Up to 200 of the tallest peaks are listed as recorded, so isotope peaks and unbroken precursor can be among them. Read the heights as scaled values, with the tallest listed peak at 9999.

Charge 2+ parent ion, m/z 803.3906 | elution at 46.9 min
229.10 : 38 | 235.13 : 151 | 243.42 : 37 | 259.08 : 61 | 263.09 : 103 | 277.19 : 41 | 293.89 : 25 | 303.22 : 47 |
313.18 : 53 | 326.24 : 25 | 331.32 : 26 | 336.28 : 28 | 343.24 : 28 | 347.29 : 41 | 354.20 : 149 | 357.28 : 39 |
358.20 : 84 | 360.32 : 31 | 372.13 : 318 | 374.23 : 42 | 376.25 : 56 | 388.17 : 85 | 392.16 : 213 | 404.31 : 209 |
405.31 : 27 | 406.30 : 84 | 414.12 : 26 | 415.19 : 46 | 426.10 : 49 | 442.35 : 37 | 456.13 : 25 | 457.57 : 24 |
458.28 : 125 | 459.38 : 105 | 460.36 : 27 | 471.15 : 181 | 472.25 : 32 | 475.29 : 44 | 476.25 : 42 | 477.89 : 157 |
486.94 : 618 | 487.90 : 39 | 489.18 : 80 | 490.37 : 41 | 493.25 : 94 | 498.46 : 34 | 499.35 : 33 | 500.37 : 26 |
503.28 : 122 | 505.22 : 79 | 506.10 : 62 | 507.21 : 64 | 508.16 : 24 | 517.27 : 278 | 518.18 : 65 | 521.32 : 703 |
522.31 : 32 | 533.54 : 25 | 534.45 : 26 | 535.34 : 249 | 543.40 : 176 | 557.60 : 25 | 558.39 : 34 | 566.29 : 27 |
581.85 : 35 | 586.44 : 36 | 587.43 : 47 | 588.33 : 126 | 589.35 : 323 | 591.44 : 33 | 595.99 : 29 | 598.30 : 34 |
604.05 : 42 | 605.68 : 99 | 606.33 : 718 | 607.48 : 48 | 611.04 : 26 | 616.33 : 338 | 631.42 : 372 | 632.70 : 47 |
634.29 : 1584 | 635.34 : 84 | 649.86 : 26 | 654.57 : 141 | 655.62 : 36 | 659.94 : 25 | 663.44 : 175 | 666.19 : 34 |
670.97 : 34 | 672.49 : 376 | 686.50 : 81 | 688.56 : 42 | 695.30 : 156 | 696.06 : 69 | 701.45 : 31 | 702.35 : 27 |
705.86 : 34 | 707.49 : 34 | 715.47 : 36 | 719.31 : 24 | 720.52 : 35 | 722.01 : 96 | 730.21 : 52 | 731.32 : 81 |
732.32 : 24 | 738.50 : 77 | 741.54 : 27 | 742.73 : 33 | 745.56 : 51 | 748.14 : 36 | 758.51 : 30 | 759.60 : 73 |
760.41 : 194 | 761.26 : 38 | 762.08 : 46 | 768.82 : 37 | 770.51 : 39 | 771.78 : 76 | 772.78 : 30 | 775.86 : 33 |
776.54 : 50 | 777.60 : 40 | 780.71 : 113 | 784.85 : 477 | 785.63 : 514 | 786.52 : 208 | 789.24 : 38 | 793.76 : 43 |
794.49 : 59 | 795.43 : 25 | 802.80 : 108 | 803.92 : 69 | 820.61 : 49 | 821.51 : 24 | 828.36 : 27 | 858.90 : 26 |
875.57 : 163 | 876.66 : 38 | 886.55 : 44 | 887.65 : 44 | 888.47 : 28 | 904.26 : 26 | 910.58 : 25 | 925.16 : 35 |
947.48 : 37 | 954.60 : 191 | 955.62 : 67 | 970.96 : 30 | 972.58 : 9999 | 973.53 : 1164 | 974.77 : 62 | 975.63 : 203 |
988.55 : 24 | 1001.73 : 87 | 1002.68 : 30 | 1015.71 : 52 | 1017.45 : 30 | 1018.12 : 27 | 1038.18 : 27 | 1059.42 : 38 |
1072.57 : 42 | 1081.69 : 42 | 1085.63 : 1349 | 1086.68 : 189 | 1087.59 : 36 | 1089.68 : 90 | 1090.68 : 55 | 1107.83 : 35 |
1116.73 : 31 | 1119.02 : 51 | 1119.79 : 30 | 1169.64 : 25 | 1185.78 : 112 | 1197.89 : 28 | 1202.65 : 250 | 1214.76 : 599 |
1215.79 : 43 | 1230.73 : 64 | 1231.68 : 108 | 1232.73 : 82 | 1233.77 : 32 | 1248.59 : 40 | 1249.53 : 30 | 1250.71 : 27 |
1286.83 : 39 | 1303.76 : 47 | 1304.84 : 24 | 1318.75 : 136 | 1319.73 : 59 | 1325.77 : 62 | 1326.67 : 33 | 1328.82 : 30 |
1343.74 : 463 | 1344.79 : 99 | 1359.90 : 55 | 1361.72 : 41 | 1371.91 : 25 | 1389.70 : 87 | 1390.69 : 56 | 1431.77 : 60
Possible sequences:
1. YVEELPDENLTQR | confident
Theoretical neutral mass: 1604.7682 Da; Explained intensity: 63%; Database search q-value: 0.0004; Taxon: Butyrivibrio fibrisolvens
Fragment assignments:
404.31 y3
517.27 y4
631.42 y5
972.58 y8
486.94 y8²⁺
1085.63 y9
1214.76 y10
1343.74 y11
672.49 y11²⁺
392.16 b3
521.32 b4
634.29 b5
975.63 b8
1202.65 b10
616.33 b5-H2O
606.33 a5
405.31 y3+i
518.18 y4+i
522.31 b4+i
635.34 b5+i
973.53 y8+i
1086.68 y9+i
1215.79 y10+i
1344.79 y11+i

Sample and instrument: Seven gut bacterial species were grown in YCFA medium with wheat straw fiber or fructose as single cultures, pairwise cultures and four-member consortia to test how community partners reshape each species' proteome. Cell pellets and culture supernatants were profiled by GeLC-MS/MS or fractionated shotgun proteomics. The sample was digested using trypsin. The experiment used CID for fragmentation. MS2 resolution: low (0.5 m/z tolerance).